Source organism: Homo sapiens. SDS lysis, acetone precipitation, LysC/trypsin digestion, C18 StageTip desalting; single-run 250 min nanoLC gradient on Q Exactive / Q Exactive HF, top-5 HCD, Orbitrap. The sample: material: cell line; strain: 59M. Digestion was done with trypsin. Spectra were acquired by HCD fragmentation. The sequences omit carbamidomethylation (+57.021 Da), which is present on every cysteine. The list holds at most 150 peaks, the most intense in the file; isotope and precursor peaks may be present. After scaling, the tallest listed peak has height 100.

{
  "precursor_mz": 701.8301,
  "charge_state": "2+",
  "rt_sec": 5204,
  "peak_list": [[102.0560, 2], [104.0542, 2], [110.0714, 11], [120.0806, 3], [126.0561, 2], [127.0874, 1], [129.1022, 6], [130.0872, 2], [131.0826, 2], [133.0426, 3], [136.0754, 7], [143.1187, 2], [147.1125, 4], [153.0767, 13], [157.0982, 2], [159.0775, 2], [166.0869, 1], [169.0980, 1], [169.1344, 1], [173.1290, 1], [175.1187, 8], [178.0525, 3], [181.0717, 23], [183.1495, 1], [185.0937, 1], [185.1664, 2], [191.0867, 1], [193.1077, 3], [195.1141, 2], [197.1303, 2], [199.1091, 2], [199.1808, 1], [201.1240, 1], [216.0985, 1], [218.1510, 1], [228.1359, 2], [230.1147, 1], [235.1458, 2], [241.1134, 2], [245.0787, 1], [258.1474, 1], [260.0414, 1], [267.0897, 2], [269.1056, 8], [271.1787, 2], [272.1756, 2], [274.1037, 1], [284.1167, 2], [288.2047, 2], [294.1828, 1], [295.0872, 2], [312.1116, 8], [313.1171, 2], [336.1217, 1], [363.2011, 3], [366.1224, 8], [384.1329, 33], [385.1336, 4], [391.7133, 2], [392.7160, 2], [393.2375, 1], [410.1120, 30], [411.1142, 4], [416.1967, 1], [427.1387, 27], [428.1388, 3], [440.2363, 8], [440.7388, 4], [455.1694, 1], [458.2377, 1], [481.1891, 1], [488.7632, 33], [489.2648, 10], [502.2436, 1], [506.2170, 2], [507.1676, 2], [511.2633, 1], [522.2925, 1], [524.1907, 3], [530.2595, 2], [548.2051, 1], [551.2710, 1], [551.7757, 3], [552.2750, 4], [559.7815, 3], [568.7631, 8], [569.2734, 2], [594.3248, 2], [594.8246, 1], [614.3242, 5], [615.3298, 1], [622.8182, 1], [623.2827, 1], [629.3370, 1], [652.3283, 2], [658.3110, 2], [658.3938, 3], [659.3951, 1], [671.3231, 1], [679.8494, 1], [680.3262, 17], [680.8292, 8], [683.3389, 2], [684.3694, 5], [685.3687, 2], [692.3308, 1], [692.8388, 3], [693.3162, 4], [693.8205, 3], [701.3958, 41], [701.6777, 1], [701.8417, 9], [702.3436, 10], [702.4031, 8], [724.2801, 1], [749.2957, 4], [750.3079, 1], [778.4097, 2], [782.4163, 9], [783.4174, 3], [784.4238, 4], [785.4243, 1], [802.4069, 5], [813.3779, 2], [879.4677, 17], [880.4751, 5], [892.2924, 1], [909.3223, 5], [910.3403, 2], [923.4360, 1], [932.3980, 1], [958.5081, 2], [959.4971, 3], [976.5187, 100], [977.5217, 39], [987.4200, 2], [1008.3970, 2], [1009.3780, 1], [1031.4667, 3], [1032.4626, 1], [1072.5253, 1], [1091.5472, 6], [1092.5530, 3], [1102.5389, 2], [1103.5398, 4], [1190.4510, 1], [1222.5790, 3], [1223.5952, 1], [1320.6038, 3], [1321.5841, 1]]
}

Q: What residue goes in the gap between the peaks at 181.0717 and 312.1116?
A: Delta = 131.0399; match: methionine (M) (residue mass 131.0405).

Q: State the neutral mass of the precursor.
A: It is 1401.646 Da, since (m/z − 1.00728) × 2 gives that value.

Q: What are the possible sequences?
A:
1. (carb)-HMDPPPAPVQDR [0.99]

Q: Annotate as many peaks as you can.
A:
104.0542 → imm. M
110.0714 → imm. H
153.0767 → a1
169.0980 → int PA
175.1187 → y1
181.0717 → b1
195.1141 → int PP
228.1359 → int VQ
284.1167 → a2
312.1116 → b2
313.1171 → b2 isotope
363.2011 → int PPPA
391.7133 → y7(2+)
427.1387 → b3
428.1388 → b3 isotope
440.2363 → y8(2+)
440.7388 → y8(2+) isotope
488.7632 → y9(2+)
489.2648 → y9(2+) isotope
524.1907 → b4
614.3242 → y5
615.3298 → y5 isotope
693.3162 → precursor-17(2+)
693.8205 → precursor-17(2+) isotope
782.4163 → y7
783.4174 → y7 isotope
879.4677 → y8
880.4751 → y8 isotope
958.5081 → y9-18
959.4971 → y9-17
976.5187 → y9
977.5217 → y9 isotope
1091.5472 → y10
1092.5530 → y10 isotope
1222.5790 → y11

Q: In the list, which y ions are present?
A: y1, y5, y7, y8, y9, y10 and y11.